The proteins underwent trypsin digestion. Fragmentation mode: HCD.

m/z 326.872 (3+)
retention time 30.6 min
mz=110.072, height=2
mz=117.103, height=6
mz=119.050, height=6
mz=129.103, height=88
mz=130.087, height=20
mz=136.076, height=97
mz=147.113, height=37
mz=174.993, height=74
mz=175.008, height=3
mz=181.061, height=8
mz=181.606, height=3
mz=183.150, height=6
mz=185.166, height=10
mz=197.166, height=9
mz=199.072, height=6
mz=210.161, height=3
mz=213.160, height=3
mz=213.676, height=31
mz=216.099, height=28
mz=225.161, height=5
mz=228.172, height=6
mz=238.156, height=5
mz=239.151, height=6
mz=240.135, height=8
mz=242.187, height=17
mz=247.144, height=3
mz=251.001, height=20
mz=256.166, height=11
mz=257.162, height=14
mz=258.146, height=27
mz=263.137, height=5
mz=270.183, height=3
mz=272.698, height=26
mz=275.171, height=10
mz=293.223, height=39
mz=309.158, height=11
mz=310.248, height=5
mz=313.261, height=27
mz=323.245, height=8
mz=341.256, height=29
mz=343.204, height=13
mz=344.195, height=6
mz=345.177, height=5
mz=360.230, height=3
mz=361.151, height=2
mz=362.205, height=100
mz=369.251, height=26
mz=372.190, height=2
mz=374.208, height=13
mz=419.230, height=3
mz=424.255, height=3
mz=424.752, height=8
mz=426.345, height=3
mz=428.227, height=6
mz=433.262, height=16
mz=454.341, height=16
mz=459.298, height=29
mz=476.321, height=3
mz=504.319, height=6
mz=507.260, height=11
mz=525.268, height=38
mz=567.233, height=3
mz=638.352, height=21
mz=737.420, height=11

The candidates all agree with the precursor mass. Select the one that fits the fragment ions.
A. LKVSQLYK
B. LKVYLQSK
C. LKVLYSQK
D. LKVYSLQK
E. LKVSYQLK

C fits best. b and y ion matches: 6 for A, 9 for B, 12 for C, 8 for D and 6 for E.

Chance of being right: 0.99
Fragment annotation: 362.205 [y3], 136.076 [Imm-Y], 129.103 [y1-H2O], 525.268 [y4], 147.113 [y1], 341.256 [b3], 216.099 [SQ internal], 258.146 [y2-NH3], 313.261 [a3], 638.352 [y5], 130.087 [y1-NH3], 242.187 [b2], 433.262 [y7²⁺], 454.341 [b4], 257.162 [y2-H2O], 737.420 [y6], 507.260 [y4-H2O], 185.166 [VL-CO internal], 275.171 [y2], 424.752 [y7-NH3²⁺], 323.245 [b3-H2O], 228.172 [KV internal], 504.319 [KVLY internal], 344.195 [y3-H2O], 345.177 [y3-NH3], 263.137 [y4²⁺], 225.161 [b2-NH3], 181.606 [y3²⁺], 426.345 [a4], 213.160 [VL internal], 424.255 [y7-H2O²⁺]